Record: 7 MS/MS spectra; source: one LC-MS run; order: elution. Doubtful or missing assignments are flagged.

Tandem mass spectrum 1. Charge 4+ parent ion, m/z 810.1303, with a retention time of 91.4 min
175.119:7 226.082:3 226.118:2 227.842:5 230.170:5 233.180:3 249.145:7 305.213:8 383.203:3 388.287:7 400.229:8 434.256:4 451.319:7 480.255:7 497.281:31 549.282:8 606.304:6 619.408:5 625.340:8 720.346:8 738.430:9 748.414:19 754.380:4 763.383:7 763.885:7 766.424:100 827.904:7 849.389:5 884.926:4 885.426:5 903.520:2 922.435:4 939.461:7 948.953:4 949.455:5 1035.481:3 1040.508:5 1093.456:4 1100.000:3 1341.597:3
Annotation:
175.119,y1
400.229,y3
497.281,y4
249.145,y4^2
625.340,y5
754.380,y6
939.461,y8
1040.508,y9
1341.597,y12
434.256,b1
549.282,b2
606.304,b3
720.346,b4
849.389,b5
1093.456,b7
763.383,b8^2
827.904,b9^2
884.926,b10^2
948.953,b11^2
383.203,y3-NH3
480.255,y4-NH3
922.435,y8-NH3
226.118,QP internal
305.213,intact tag
763.885,b8^2 M+1
885.426,b10^2 M+1
949.455,b11^2 M+1
Best candidate: [+304.2071]-EDGNEEDK[+304.2071]ENQGDETQGQ[+0.9840]QPPQR - 90% / [+304.2071]-EDGNEEDK[+304.2071]ENQGDETQGQQ[+0.9840]PPQR - 5%
Same sequence; the site is what is uncertain.
Modifications: a TMTpro tag on the N-terminus, a TMTpro tag on K8 and deamidation on Q18; Bonds covered: 17 of 22; Protein's organism: Homo sapiens

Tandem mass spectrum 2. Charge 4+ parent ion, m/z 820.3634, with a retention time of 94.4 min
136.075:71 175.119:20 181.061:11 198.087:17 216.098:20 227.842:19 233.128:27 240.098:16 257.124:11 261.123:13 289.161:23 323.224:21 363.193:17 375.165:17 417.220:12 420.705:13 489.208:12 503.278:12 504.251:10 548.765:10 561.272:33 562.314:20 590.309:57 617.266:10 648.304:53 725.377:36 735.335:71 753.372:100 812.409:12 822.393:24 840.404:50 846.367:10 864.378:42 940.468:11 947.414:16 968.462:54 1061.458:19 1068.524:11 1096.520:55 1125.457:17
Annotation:
175.119,y1
289.161,y3
417.220,y4
504.251,y5
561.272,y6
648.304,y7
735.335,y8
864.378,y9
1125.457,y11
503.278,b2
590.309,b3
753.372,b4
840.404,b5
968.462,b6
1096.520,b7
846.367,y9-H2O
947.414,y10-CH4SO
1061.458,y11-CH4SO
822.393,b5-H2O
562.314,a3
725.377,a4
812.409,a5
940.468,a6
1068.524,a7
198.087,SQ-H2O internal
216.098,SQ internal
233.128,PY-CO internal
257.124,QQ internal
261.123,PY internal
375.165,PYN internal
489.208,PYNN internal
617.266,PYNNQ internal
136.075,Imm-Y
Best candidate: [+304.2071]-Q[-17.0265]SSYSQQPYNNQGQQQNM[+15.9949]ESSGSQGGR - 70%

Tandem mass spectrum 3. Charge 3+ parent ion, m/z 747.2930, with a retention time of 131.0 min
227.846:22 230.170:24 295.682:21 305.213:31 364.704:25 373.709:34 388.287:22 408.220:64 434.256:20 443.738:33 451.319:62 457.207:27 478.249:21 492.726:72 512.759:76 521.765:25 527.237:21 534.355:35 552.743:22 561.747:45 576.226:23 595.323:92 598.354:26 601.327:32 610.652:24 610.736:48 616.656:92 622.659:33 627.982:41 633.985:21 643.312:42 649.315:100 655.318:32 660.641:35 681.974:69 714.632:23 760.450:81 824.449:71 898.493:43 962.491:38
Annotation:
451.319,y1
598.354,y2
824.449,y4
434.256,b1
295.682,b2^2
534.355,y2-CH4SO
760.450,y4-CH4SO
373.709,b4-H3PO4^2
457.207,b5-H3PO4^2
492.726,b6-H3PO4^2
576.226,b7-H3PO4^2
714.632,prec-H3PO4^3
305.213,intact tag
Best candidate: [+304.2071]-ERSS[+79.9663]S[+79.9663]AS[+79.9663]S[+79.9663]PEM[+15.9949]K[+304.2071] - 60% / [+304.2071]-ERS[+79.9663]SS[+79.9663]AS[+79.9663]S[+79.9663]PEM[+15.9949]K[+304.2071] - 35%
Same sequence; the site is what is uncertain.
Protein's organism: Homo sapiens

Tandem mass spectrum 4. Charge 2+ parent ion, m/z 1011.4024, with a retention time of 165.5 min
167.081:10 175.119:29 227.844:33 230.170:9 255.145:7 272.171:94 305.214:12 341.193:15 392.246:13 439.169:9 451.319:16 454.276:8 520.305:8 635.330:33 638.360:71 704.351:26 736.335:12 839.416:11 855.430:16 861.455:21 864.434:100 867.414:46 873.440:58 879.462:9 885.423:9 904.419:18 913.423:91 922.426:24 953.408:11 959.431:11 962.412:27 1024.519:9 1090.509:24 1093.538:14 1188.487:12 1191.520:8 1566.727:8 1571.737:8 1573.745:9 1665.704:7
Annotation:
175.119,y1
272.171,y2
439.169,y3
736.335,y6
392.246,b1
520.305,b2
635.330,b3
255.145,y2-NH3
341.193,y3-H3PO4
454.276,y4-H3PO4
638.360,y6-H3PO4
959.431,y9-H3PO4
704.351,b4-H3PO4
867.414,b5-H3PO4
1188.487,b8-H3PO4
962.412,prec-H3PO4^2
305.214,intact tag
Best candidate: [+304.2071]-SQDS[+79.9663]YPGS[+79.9663]PSLS[+79.9663]PR - 98%
Modifications: a TMTpro tag on the N-terminus, phosphorylation on S4, phosphorylation on S8 and phosphorylation on S12; Bonds covered: 7 of 13; Protein's organism: Homo sapiens

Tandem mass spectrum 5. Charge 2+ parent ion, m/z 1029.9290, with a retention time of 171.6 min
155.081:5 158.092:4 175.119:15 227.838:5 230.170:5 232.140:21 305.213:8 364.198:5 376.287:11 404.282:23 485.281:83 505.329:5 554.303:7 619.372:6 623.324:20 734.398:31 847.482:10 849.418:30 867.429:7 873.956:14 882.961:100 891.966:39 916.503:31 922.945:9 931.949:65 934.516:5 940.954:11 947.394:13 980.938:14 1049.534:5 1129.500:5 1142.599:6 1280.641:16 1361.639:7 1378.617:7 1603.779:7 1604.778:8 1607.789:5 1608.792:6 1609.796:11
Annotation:
175.119,y1
232.140,y2
485.281,y5
404.282,b1
505.329,b2
619.372,b3
734.398,b4
847.482,b5
158.092,y1-NH3
554.303,y6-H3PO4
947.394,y9-H3PO4
916.503,b6-H3PO4
1142.599,b8-H3PO4
376.287,a1
980.938,prec-H3PO4^2
155.081,PG internal
305.213,intact tag
Best candidate: [+304.2071]-VTNDIS[+79.9663]PES[+79.9663]S[+79.9663]PGVGR - 98%
Modifications: a TMTpro tag on the N-terminus, phosphorylation on S6, phosphorylation on S9 and phosphorylation on S10; Bonds covered: 8 of 14; Protein's organism: Homo sapiens

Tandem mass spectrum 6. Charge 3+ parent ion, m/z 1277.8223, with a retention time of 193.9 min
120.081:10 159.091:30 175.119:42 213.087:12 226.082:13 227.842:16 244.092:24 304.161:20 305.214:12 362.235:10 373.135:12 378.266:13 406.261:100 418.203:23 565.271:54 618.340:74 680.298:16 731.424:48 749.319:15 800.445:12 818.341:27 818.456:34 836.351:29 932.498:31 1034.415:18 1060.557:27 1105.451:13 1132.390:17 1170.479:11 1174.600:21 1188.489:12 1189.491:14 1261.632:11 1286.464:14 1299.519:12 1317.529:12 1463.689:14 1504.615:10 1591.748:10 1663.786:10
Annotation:
175.119,y1
304.161,y2
418.203,y3
565.271,y4
680.298,y5
406.261,b1
618.340,b3
731.424,b4
818.456,b5
932.498,b6
1060.557,b7
1174.600,b8
1261.632,b9
1463.689,b11
1591.748,b12
749.319,y6-H3PO4
836.351,y7-H3PO4
1132.390,y9-H3PO4
800.445,b5-H2O
378.266,a1
213.087,PD internal
244.092,DQ internal
373.135,NEE internal
120.081,Imm-F
159.091,Imm-W
305.214,intact tag
Best candidate: [+304.2071]-TPDLSNQNSSDQANEEWET[+79.9663]AS[+79.9663]ESS[+79.9663]DFNER - 75% / [+304.2071]-TPDLSNQNSSDQANEEWET[+79.9663]AS[+79.9663]ES[+79.9663]SDFNER - 5%
Same sequence; the site is what is uncertain.

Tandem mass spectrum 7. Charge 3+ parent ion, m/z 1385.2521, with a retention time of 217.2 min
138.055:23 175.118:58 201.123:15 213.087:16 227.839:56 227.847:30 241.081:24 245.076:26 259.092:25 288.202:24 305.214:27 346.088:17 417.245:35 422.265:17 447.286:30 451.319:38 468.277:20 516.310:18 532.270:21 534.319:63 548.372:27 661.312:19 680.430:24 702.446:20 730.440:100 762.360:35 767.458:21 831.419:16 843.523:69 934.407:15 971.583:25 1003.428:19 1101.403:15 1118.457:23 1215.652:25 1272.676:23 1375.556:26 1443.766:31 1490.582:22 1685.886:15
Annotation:
175.118,y1
288.202,y2
417.245,y3
532.270,y4
661.312,y5
762.360,y6
934.407,y8
1101.403,y9
447.286,b2
534.319,b3
730.440,b5
843.523,b6
971.583,b7
1215.652,b9
1443.766,b11
1685.886,b13
1003.428,y9-H3PO4
1118.457,y10-H3PO4
1375.556,y13-H3PO4
1490.582,y14-H3PO4
516.310,b3-H2O
702.446,a5
245.076,ED internal
305.214,intact tag
Best candidate: [+304.2071]-AASPVLQEDIDIEGVQS[+79.9663]EGQDN[+0.9840]GAEDS[+79.9663]GDTEDELR - 90%
Modifications: a TMTpro tag on the N-terminus, phosphorylation on S17, deamidation on N22 and phosphorylation on S27; Bonds covered: 16 of 34; Protein's organism: Homo sapiens

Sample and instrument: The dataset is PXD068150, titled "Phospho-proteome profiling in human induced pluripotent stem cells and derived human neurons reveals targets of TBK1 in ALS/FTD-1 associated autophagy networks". The sample analysed here came from Homo sapiens. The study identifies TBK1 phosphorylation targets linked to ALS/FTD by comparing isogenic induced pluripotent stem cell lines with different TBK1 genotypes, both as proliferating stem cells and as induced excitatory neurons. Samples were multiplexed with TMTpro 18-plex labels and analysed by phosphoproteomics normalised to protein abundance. Sample conditions: method: TMTpro 18-plex, Orbitrap HCD MS2. Peptides were produced with trypsin as the protease. How were the ions fragmented? By HCD.